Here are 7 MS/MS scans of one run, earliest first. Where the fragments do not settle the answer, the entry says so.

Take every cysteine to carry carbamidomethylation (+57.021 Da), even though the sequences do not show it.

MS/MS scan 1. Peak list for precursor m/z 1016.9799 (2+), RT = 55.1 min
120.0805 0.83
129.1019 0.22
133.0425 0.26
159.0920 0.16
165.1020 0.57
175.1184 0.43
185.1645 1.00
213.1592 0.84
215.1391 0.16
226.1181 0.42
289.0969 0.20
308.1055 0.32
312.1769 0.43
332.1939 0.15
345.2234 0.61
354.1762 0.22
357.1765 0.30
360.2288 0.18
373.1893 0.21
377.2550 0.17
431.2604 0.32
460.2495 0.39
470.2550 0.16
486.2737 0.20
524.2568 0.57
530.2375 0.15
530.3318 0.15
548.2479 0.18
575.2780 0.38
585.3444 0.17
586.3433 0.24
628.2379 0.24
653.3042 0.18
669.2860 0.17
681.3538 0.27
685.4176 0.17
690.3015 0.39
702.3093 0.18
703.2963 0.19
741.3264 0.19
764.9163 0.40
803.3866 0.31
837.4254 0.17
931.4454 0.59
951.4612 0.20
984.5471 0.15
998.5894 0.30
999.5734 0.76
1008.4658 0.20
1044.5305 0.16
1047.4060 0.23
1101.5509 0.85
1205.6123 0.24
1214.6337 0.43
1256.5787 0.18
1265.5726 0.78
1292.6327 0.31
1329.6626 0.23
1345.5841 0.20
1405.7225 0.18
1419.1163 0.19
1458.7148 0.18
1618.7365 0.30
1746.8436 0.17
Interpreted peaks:
524.2568,y4+
175.1184,y1+
312.1769,y2+
1292.6327,y11+
357.1765,b3+
133.0425,C(cam) immonium
628.2379,b5+
951.4612,y8+
1008.4658,parent-NH3++
741.3264,b6+
1405.7225,y12+
653.3042,y5+
837.4254,y7+
Likeliest peptide: LNECQ[Ammonia-loss]LNNLNALEPDHR - likely; or LN[Ammonia-loss]ECQLNNLNALEPDHR - unlikely
Observed mass: 2031.945 Da

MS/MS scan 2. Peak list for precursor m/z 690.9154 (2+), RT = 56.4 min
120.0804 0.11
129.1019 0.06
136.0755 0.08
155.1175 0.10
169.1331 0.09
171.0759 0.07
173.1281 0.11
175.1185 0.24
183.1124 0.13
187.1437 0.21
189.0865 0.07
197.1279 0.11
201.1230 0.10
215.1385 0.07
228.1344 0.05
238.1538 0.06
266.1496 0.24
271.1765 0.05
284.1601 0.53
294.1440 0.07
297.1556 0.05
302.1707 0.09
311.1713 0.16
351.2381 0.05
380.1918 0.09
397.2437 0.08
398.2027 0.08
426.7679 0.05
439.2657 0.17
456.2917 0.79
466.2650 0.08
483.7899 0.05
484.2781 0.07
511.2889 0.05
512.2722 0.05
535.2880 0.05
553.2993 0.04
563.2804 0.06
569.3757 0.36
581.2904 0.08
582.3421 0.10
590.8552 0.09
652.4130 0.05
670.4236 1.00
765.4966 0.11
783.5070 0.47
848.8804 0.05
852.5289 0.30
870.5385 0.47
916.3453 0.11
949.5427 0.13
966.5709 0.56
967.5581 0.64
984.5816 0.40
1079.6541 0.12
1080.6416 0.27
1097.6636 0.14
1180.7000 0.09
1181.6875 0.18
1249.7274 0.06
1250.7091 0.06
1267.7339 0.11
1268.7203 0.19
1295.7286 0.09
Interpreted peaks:
670.4236,y6+
456.2917,y4+
967.5581,y9-NH3+
966.5709,y9-H2O+
284.1601,b3+
783.5070,y7+
870.5385,y8+
984.5816,y9+
569.3757,y5+
852.5289,y8-H2O+
1080.6416,y10-NH3+
266.1496,b3-H2O+
175.1185,y1+
187.1437,internal-LT-CO
439.2657,y4-NH3+
311.1713,internal-T[Dehydrated]LN
1097.6636,y10+
183.1124,b2-H2O+
1079.6541,y10-H2O+
197.1279,internal-T[Dehydrated]L
765.4966,y7-H2O+
1267.7339,y12+
173.1281,a2+
201.1230,b2+
582.3421,y11-NH3++
590.8552,y11++
169.1331,internal-T[Dehydrated]L-CO
302.1707,internal-SLT
1180.7000,y11+
397.2437,b4+
581.2904,b6-NH3+
398.2027,internal-ST[Dehydrated]LN
484.2781,y9-NH3++
215.1385,internal-LT
171.0759,internal-ST[Dehydrated]
1250.7091,y12-NH3+
1249.7274,y12-H2O+
652.4130,y6-H2O+
426.7679,y8-H2O++
228.1344,internal-LN
271.1765,y2-NH3+
483.7899,y9-H2O++
511.2889,b5+
Likeliest peptide: IST[Dehydrated]LNSLTLPALR - possible; or ISTLNS[Dehydrated]LTLPALR - possible
Observed mass: 1379.816 Da

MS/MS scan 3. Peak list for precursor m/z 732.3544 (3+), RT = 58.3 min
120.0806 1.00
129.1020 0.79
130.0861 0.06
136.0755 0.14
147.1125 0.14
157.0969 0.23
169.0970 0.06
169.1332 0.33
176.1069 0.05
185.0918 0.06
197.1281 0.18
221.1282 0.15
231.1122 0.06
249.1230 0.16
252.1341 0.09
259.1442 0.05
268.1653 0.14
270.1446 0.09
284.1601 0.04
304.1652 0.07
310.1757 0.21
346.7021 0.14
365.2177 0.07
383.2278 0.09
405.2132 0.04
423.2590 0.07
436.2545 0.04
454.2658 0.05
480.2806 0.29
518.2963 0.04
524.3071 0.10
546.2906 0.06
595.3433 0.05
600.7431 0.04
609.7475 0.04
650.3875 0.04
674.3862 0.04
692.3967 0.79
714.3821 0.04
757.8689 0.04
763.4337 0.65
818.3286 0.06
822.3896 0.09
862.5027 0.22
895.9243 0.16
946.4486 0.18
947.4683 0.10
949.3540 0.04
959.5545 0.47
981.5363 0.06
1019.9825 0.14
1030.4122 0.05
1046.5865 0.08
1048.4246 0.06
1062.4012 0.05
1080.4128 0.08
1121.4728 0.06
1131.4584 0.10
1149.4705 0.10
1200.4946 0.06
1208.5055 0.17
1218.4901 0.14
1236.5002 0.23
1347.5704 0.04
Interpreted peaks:
120.0806,F immonium
129.1020,a2+
692.3967,y6+
763.4337,y7+
959.5545,y9+
169.1332,internal-PV-CO
480.2806,y9++
157.0969,b2+
1236.5002,b11+
862.5027,y8+
310.1757,y2+
946.4486,y17++
197.1281,internal-PV
1208.5055,a11+
249.1230,internal-FT
895.9243,y16++
221.1282,internal-FT-CO
147.1125,y1+
268.1653,internal-PVA
136.0755,Y immonium
1218.4901,b11-H2O+
1019.9825,y18++
346.7021,y6++
524.3071,y4+
1131.4584,b10-H2O+
1149.4705,b10+
270.1446,internal-PAT
822.3896,y15++
383.2278,internal-PATL
252.1341,internal-PAT-H2O
1046.5865,y10+
304.1652,b3+
365.2177,internal-PVAP
423.2590,y3+
231.1122,internal-FT-H2O
1048.4246,b9+
1121.4728,a10+
130.0861,y1-NH3+
546.2906,internal-PATLY
185.0918,internal-SP
169.0970,internal-AP
1030.4122,b9-H2O+
595.3433,y5+
436.2545,internal-PVAPA
405.2132,b4+
674.3862,y6-H2O+
757.8689,y14++
284.1601,internal-SPV
Likeliest peptide: GVFTFEDETTSPVAPATLYK, carrying a sodium ion in place of a proton (+21.982 Da) at an undetermined site - probable
Observed mass: 2194.041 Da

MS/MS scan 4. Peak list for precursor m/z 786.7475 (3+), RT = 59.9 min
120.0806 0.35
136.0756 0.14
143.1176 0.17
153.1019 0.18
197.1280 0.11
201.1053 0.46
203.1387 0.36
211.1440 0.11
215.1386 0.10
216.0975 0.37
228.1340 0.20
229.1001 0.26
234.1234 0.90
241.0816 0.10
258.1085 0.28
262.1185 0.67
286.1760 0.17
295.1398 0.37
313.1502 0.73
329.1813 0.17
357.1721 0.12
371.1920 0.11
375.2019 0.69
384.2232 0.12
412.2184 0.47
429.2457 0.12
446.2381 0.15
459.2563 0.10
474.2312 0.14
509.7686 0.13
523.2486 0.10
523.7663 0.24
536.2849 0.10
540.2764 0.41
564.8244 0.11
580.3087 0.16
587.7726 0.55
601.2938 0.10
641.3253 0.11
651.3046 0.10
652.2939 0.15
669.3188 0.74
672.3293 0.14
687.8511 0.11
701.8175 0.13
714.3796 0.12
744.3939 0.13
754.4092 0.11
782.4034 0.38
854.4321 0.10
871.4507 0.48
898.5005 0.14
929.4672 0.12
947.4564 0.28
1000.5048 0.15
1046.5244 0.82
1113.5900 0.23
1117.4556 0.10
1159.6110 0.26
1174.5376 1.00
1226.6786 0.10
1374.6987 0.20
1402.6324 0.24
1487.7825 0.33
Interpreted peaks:
234.1234,a2+
1046.5244,b10+
669.3188,internal-PSQVQE
313.1502,internal-PSQ
375.2019,b3+
262.1185,b2+
871.4507,y8+
412.2184,internal-PSQV
540.2764,internal-PSQVQ
216.0975,internal-AGS
295.1398,internal-PSQ-H2O
203.1387,y2+
120.0806,F immonium
1487.7825,b14+
947.4564,b9+
1159.6110,b11+
523.7663,b10++
1113.5900,y21-H2O++
1374.6987,b13+
329.1813,internal-ISQ
580.3087,b11++
446.2381,b4+
474.2312,b9++
744.3939,b14++
371.1920,internal-QEL
687.8511,b13++
854.4321,y8-NH3+
Likeliest peptide: NFLAGSKDNVISQIPSQVQELA - probable
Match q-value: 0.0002
Observed mass: 2357.221 Da

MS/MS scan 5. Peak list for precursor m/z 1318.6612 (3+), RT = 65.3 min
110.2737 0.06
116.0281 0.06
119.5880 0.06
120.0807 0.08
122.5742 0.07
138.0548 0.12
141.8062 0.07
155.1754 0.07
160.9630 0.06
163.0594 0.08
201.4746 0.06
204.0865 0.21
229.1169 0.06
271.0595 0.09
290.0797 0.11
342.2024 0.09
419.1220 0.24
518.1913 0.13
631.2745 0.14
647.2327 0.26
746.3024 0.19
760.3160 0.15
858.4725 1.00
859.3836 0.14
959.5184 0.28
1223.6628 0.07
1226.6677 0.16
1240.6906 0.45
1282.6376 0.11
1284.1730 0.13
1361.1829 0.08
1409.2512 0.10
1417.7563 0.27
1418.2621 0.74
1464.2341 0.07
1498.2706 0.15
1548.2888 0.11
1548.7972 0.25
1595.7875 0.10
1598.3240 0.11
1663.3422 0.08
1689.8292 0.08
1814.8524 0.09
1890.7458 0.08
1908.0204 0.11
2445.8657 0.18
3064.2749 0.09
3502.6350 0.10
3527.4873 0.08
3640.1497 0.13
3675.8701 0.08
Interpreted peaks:
858.4725,y8+
1418.2621,y27++ isotope
1240.6906,y12+
959.5184,y9+
1417.7563,y27++
1548.7972,y29++ isotope
419.1220,internal-CEE
1226.6677,y23++
760.3160,b6+
631.2745,b5+
859.3836,b7+
518.1913,internal-DLCE
1284.1730,y24++
1908.0204,y18+
1548.2888,y29++
290.0797,internal-CE
1409.2512,y27-NH3++
342.2024,b3+
120.0807,F immonium
1223.6628,y12-NH3+
229.1169,b2+
Likeliest peptide: IDLCEEVTCPVAN[Deamidated]GNFLISHTQTLPAITPPGPYSLK - probable
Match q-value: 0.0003
Observed mass: 3952.962 Da

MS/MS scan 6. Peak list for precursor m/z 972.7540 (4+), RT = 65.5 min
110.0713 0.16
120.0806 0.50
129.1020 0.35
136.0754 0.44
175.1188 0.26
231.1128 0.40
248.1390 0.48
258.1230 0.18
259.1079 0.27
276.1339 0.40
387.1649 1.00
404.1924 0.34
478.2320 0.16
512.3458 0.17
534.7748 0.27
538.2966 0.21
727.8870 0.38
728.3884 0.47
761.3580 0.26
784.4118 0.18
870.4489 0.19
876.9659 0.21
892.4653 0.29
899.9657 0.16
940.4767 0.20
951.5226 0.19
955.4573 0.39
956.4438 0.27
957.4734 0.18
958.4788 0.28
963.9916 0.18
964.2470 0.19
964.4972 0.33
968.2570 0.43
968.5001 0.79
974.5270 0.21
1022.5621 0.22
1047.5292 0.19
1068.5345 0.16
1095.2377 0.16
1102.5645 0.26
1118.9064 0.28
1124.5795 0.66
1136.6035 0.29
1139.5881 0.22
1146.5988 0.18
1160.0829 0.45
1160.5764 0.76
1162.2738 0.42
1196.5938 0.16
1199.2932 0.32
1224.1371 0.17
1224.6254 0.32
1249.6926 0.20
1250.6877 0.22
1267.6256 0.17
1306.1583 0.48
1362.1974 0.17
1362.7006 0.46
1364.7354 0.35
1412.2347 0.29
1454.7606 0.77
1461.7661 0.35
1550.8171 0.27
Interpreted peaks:
387.1649,b3-NH3+
968.5001,parent-NH3++++
1160.5764,y20++
1124.5795,y29+++
120.0806,F immonium
248.1390,a2+
1306.1583,y22++
1362.7006,y23++
136.0754,Y immonium
968.2570,parent-H2O++++
1162.2738,y30+++
276.1339,b2+
1364.7354,y12+
1461.7661,y25++
404.1924,b3+
1224.6254,y21++
1136.6035,y10+
1412.2347,y24++
1550.8171,y13+
259.1079,b2-NH3+
175.1188,y1+
1250.6877,y11+ isotope
1022.5621,y9+
538.2966,y4+
1249.6926,y11+
951.5226,y8+
1047.5292,b9-H2O+
1146.5988,b10-H2O+
258.1230,b2-H2O+
110.0713,H immonium
Likeliest peptide: QFQLSAQYVVLYKN[Deamidated]GIYSPHWN[Deamidated]LNANSVIYVTR - possible; or QFQLSAQYVVLYKN[Deamidated]GIYSPHWNLNANSVIYVTR isolated at M+1 - unlikely
Observed mass: 3886.987 Da

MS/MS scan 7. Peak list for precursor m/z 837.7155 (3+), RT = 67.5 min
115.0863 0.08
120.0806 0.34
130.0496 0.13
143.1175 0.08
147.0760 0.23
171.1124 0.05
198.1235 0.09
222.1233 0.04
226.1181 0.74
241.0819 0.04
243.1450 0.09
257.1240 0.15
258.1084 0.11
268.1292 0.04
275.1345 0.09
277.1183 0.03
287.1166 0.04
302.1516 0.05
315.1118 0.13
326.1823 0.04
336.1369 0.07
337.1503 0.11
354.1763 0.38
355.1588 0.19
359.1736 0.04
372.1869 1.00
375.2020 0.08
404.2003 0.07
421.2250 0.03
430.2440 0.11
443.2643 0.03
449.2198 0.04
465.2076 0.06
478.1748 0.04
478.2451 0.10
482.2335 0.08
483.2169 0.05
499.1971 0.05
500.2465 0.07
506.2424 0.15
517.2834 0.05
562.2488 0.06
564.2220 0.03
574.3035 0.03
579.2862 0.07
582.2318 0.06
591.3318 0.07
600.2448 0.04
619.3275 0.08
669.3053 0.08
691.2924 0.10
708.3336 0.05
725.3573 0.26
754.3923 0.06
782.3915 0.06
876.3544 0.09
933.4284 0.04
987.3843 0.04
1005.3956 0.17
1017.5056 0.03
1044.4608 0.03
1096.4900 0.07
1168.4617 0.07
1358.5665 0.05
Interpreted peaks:
372.1869,y3+
226.1181,internal-PQ
354.1763,y3-H2O+
120.0806,F immonium
725.3573,y6+
147.0760,y1+
355.1588,y3-NH3+
257.1240,y2-H2O+
506.2424,b5+
130.0496,y1-NH3+
315.1118,internal-PGC
258.1084,y2-NH3+
691.2924,internal-PSTFEE
478.2451,a5+
198.1235,internal-PQ-CO
275.1345,y2+
482.2335,y4-H2O+
619.3275,b6+
143.1175,a2+
375.2020,b4+
1096.4900,b10+
500.2465,y4+
336.1369,internal-FGM
591.3318,a6+
579.2862,internal-PQQPQ
782.3915,b7+
562.2488,internal-PSTFE
754.3923,a7+
171.1124,b2+
708.3336,y6-NH3+
499.1971,internal-PGCPS
483.2169,y4-NH3+
302.1516,internal-GMI
478.1748,internal-YPGC
449.2198,internal-IFGM
600.2448,internal-PGCPST
277.1183,internal-FE
Likeliest peptide: GIFGMIYPGCPSTFEEPQQPQQ - confident
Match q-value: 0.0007
Observed mass: 2510.125 Da

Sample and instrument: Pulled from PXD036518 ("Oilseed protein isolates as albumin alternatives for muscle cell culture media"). Cleavage enzyme: trypsin. Mass spectrometer: Orbitrap Exploris 480. Fragmentation method: HCD.